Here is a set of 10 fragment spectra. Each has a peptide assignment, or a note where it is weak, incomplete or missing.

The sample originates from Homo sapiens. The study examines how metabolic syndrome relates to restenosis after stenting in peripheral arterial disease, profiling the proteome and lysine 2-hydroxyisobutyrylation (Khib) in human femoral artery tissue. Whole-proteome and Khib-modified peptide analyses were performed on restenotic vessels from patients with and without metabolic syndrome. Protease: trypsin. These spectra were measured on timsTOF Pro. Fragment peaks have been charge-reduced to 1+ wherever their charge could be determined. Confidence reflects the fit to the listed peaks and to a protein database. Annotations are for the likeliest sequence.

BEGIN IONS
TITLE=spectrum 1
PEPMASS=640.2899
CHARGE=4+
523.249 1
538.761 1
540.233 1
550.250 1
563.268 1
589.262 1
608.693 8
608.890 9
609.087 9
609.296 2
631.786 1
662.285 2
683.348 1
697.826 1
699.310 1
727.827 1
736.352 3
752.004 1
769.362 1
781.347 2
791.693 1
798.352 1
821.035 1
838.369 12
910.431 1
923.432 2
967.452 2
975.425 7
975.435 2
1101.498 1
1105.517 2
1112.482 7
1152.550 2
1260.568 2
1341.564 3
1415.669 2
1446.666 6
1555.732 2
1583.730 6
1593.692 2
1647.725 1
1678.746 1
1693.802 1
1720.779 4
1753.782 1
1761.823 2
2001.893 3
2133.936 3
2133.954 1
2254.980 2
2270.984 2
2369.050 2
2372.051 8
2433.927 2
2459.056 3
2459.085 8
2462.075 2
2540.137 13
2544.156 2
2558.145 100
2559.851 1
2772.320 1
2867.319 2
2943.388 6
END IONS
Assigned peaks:
y6 550.250
y9 +GSS 781.347
y10 +G 838.369
y11 +H 975.425
y12 +H 1112.482
y14 +NN[+0.9840] 1341.564
y15^2 +L 727.827
y18 +LGH 1761.823
y21 +DQE 2133.936
y22 +H 2270.984
y23 +T 2372.051
y24 +S 2459.056
b5 540.233
b8 +QEL 910.431
b9 +G 967.452
b11^2 +HL 609.296
b13 +NN[+0.9840] 1446.666
b14 +H 1583.730
b15 +H 1720.779
b20^3 699.310
y14-H2O^2 662.285
y20-NH3 2001.893
a14 1555.732
parent 2558.145
Possible peptides:
1) VSTHDQELGHLNN[+0.9840]HHGGSSSSGGSR, moderate, 65%
2) VSTHDQELGHLN[+0.9840]NHHGGSSSSGGSR, very weak, 35%
Positional isomers that this scan does not fully resolve.
Taxon: Homo sapiens

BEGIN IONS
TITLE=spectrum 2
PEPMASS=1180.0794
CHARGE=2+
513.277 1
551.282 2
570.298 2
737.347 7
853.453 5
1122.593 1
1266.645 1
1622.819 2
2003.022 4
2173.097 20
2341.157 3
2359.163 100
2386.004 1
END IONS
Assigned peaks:
y5 513.277
y6 +G 570.298
y9 +P[+15.9949]GI 853.453
y12 +P[+15.9949]GV 1122.593
y14 +GS 1266.645
y18 1622.819
y22 2003.022
y24 +P[+15.9949]G 2173.097
b8 737.347
parent 2359.163
int(P[+15.9949]GPP[+15.9949]GL) 551.282
Possible peptides:
1) GEP[+15.9949]GPP[+15.9949]GLP[+15.9949]GSVGSP[+15.9949]GVP[+15.9949]GIGPP[+15.9949]GAR, very weak, 35%

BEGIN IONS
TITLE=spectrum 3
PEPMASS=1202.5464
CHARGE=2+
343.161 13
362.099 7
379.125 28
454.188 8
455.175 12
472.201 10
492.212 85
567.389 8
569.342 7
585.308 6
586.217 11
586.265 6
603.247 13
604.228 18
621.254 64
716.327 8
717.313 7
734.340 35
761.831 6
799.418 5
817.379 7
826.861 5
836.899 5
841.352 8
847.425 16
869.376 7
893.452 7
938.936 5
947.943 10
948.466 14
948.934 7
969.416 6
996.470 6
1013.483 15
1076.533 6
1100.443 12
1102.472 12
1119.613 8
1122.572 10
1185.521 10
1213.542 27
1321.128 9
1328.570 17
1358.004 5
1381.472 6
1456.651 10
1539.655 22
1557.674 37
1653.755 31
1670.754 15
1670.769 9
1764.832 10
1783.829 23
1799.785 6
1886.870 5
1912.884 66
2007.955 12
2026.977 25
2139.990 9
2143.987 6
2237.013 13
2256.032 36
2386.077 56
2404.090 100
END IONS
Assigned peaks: -
Possible peptides: not identified

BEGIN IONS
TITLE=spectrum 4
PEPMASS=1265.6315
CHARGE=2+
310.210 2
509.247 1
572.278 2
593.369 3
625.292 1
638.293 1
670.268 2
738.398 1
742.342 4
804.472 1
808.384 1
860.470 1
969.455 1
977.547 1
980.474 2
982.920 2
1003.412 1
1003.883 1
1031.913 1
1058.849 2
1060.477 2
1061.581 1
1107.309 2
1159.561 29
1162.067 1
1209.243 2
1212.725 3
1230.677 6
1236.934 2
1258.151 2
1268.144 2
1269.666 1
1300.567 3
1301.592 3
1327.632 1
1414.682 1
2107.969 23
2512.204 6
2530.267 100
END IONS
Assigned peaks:
y5 572.278
y7 +P[+15.9949]G 742.342
y13 1300.567
y20^2 969.455
y22 +P[+15.9949]G 2107.969
y24^2 +PL 1159.561
b3 +IVP 310.210
b6 +LP[+15.9949]G 593.369
b13 1230.677
parent 2530.267
Possible peptides:
1) IVPLP[+15.9949]GPP[+15.9949]GAEGLP[+15.9949]GSPGFP[+15.9949]GPQGDR, very weak, 15%
2) IVPLP[+15.9949]GPP[+15.9949]GAEGLPGSP[+15.9949]GFP[+15.9949]GPQGDR, very weak, 15%
Positional isomers that this scan does not fully resolve.

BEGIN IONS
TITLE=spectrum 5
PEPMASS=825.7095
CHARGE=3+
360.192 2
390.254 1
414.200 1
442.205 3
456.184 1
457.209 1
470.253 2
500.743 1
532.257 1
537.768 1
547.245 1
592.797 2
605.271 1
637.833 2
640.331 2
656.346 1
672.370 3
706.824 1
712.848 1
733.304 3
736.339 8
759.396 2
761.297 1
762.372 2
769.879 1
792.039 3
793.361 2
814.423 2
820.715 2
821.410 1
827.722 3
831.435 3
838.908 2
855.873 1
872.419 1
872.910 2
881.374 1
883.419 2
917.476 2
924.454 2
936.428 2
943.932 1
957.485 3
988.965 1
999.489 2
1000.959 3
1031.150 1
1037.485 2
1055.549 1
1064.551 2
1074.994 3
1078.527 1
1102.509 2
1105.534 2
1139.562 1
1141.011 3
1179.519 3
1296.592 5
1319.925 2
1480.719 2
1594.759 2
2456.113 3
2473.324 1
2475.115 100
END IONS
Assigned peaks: -
Possible peptides: unknown

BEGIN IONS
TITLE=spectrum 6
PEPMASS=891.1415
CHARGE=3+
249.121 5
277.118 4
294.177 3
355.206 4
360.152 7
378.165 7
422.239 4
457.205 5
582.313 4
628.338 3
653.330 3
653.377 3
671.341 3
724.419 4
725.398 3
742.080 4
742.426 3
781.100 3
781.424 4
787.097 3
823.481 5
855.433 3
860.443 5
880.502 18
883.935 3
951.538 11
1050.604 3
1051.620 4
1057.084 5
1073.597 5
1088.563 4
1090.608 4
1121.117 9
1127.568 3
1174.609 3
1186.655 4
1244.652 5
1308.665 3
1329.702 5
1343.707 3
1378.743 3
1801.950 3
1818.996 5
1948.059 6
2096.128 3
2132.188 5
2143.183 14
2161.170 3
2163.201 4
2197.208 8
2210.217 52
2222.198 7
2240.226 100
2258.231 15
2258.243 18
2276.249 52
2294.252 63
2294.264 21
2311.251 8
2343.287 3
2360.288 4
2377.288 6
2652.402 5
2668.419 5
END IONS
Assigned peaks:
y3 +AHK 355.206
y6 +NAL 653.377
y7 +A 724.419
y8 +V 823.481
y9 +G 880.502
y10 +A 951.538
y11 +V 1050.604
y16 1801.950
y20 2197.208
y21 +P 2294.252
b2 +EF 277.118
b3 +T 378.165
b6 +PPV 671.341
y20-NH3^2 1090.608
y22-H2O 2377.288
b3-H2O 360.152
b4-H2O 457.205
b6-H2O 653.330
a2 249.121
int(PPVQ) 422.239
Possible peptides:
1) EFTPPVQAAYQK[+162.0528]VVAGVANALAHK, strong, 85%
Elemental formula: C121H191N31O37
Theoretical neutral mass: 2670.4017 Da
Matched intensity: 28%
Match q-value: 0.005
Taxon: Homo sapiens

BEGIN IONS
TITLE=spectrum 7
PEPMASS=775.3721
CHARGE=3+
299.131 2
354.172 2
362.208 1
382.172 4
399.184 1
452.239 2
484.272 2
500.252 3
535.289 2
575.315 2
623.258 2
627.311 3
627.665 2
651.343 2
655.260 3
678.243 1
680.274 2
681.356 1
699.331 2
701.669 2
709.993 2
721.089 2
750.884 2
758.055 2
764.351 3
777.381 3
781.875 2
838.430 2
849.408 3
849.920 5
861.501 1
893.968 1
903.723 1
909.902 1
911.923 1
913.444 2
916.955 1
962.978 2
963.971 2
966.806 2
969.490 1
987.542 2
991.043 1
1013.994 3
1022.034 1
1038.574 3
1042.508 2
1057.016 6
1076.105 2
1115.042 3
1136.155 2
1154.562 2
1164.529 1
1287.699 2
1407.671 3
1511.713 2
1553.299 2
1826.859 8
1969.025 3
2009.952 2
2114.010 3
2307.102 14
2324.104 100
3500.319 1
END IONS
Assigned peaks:
y7 838.430
y9 +C[+57.0215]R 1154.562
y12 +EEV 1511.713
y13^2 +W 849.408
y14^2 +Q 913.444
y15^2 +V 962.978
y17^2 +ST 1057.016
b3 +PNS 299.131
b6 +TVQ 627.311
b4-H2O 382.172
parent 2324.104
Possible peptides:
1) PNSTVQWEEVC[+57.0215]RPWVSGHR, strong, 90%
Elemental formula: C101H150N32O30S
Theoretical neutral mass: 2323.0916 Da
Matched intensity: 50%
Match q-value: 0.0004
Taxon: Homo sapiens

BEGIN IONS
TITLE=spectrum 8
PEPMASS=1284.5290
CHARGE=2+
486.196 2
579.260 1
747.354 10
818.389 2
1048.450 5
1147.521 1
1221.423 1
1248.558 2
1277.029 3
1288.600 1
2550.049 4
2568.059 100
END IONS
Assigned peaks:
y5 579.260
y7 +PA 747.354
y8 +A 818.389
y10 +DD 1048.450
y11 +V 1147.521
y12 +T 1248.558
b5 486.196
b11 1221.423
parent 2568.059
Possible peptides:
1) NDAGQAEC[+57.0215]SC[+57.0215]QVTVDDAPASEN[+0.9840]TK, strong, 85%
Elemental formula: C99H158N30O46S2
Theoretical neutral mass: 2567.0388 Da
Matched intensity: 94%
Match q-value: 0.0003
Taxon: Homo sapiens

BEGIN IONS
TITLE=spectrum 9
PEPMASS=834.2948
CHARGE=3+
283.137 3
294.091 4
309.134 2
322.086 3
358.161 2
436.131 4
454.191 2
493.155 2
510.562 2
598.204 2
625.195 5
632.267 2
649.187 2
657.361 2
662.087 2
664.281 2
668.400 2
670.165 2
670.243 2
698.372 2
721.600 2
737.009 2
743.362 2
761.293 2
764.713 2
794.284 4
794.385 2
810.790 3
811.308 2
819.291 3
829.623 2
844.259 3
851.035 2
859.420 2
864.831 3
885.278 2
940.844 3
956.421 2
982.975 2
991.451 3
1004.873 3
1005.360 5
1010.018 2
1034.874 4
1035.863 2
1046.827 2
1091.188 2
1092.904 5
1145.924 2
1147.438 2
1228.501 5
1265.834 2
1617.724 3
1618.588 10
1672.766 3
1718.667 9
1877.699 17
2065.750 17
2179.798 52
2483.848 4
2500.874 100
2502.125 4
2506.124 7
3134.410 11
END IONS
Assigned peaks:
y7^2 454.191
y10 +GYT 1228.501
y13 +C[+57.0215]DD 1618.588
y15 +C[+57.0215]V 1877.699
y16^2 +M 1004.873
y17 +G 2065.750
y18 +N 2179.798
b2 +C[+119.0041]V 322.086
b3 +N 436.131
b4 +G 493.155
a2 294.091
parent 2500.874
Possible peptides:
1) C[+119.0041]VNGMC[+57.0215]VC[+57.0215]DDGYTGEDC[+57.0215]RDR, weak, 40%

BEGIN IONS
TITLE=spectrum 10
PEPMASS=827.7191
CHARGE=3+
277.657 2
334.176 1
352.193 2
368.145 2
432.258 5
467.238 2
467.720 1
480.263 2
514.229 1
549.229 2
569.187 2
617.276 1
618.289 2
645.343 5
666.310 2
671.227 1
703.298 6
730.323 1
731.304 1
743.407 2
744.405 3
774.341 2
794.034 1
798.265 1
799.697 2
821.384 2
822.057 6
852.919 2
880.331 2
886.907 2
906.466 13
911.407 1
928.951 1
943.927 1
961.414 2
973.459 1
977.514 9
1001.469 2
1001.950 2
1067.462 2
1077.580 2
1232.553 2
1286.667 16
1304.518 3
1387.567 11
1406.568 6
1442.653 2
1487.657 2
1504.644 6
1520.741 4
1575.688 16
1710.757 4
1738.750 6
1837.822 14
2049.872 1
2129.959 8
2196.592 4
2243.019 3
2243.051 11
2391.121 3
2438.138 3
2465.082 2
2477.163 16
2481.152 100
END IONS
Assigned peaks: -
Possible peptides: unidentified